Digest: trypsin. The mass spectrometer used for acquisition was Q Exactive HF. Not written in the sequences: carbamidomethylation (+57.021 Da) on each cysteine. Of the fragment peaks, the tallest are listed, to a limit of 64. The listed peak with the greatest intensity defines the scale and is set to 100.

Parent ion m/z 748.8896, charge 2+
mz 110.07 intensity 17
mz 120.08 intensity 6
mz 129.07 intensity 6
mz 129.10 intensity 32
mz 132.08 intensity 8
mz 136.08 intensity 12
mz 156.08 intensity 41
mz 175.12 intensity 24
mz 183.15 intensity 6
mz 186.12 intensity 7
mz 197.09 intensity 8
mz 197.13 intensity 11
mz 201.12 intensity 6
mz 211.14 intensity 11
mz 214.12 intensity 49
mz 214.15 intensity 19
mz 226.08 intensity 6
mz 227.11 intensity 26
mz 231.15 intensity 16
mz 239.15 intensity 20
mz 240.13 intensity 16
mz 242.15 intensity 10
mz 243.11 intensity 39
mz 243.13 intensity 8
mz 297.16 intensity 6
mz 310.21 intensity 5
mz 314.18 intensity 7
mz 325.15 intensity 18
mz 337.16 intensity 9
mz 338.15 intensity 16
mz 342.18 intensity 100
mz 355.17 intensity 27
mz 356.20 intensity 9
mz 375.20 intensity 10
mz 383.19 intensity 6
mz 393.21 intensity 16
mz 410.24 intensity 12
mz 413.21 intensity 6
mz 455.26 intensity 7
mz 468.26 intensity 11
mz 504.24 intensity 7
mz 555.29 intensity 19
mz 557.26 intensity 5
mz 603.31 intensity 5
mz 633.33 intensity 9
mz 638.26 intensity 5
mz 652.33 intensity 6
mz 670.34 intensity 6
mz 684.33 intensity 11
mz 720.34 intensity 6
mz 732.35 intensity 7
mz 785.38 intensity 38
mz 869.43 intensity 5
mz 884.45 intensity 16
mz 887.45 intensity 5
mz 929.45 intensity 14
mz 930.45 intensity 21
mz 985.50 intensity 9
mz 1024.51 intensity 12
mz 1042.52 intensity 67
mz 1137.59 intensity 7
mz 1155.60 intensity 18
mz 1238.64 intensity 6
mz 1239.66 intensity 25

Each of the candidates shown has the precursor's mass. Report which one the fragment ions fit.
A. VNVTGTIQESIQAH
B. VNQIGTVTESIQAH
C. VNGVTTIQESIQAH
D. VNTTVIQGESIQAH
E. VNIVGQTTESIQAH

Candidate B: VNQIGTVTESIQAH. The b and y ion matches total 7 for A, 14 for B, 7 for C, 7 for D and 8 for E.

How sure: very high
Fragment assignments: {"b3+": 342.18, "y10+": 1042.52, "b2+": 214.12, "y1+": 156.08, "internal-NQ": 243.11, "y7+": 785.38, "y3+": 355.17, "y2+": 227.11, "internal-QI-CO": 214.15, "y5+": 555.29, "b3-NH3+": 325.15, "y11+": 1155.60, "imm(H)": 110.07, "y3-NH3+": 338.15, "y8+": 884.45, "y10-H2O+": 1024.51, "y4+": 468.26, "y6+": 684.33, "internal-QI": 242.15, "internal-NQI": 356.20, "y3-H2O+": 337.16, "y9+": 985.50, "y12-H2O++": 633.33, "b2-NH3+": 197.09, "a3+": 314.18, "a2+": 186.12, "y11-H2O+": 1137.59, "b4+": 455.26, "internal-TV": 201.12}